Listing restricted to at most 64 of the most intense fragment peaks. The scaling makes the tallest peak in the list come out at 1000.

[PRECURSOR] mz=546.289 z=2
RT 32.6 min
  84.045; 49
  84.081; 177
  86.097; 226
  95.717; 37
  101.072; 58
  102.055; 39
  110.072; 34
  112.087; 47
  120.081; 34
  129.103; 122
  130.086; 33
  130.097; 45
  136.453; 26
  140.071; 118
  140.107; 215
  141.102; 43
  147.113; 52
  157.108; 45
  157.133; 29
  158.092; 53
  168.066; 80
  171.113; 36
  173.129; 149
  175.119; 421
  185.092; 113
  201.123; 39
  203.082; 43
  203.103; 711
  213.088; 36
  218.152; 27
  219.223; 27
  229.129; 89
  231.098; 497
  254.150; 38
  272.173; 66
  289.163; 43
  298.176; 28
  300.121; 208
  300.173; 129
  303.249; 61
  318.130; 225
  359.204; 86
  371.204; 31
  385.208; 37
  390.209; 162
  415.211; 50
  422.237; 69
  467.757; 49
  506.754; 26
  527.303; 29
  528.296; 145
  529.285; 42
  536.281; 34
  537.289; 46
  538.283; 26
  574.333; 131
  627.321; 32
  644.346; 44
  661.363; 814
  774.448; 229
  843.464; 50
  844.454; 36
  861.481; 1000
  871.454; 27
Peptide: TESISK[Propionyl]TNR (confidence 0.90)
PTMs: propionylation on K6
Monoisotopic mass: 1090.5619 Da
Matched intensity: 69%
Bond coverage: 7 of 8
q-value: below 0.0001
From protein: MKI67 FHA domain-interacting nucleolar phosphoprotein (NIFK, Q9BYG3)
Position in protein: 193-201
Taxon: Homo sapiens
Order taken from the database: T1-E2
Peaks accounted for: 84.045 = imm E-H2O, 86.097 = imm L/I, 102.055 = imm E, 112.087 = imm R-NH3, 157.108 = y1-H2O, 158.092 = y1-NH3, 173.129 = int SI-CO, 175.119 = y1, 201.123 = int SI, 203.103 = a2, 213.088 = b2-H2O, 231.098 = b2, 289.163 = y2, 300.121 = b3-H2O, 318.130 = b3, 390.209 = y3, 422.237 = y7-H2O^2+, 537.289 = parent-H2O^2+, 574.333 = y4, 661.363 = y5, 774.448 = y6, 843.464 = y7-H2O, 844.454 = y7-NH3, 861.481 = y7

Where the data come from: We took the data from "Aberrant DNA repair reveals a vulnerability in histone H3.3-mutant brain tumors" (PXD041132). The origin of the sample is Homo sapiens. Sample details: strain: U2OS; material: cells (histone gel bands from total extract). For digestion, trypsin was used. Precursors were fragmented using HCD; instrument: Q Exactive HF.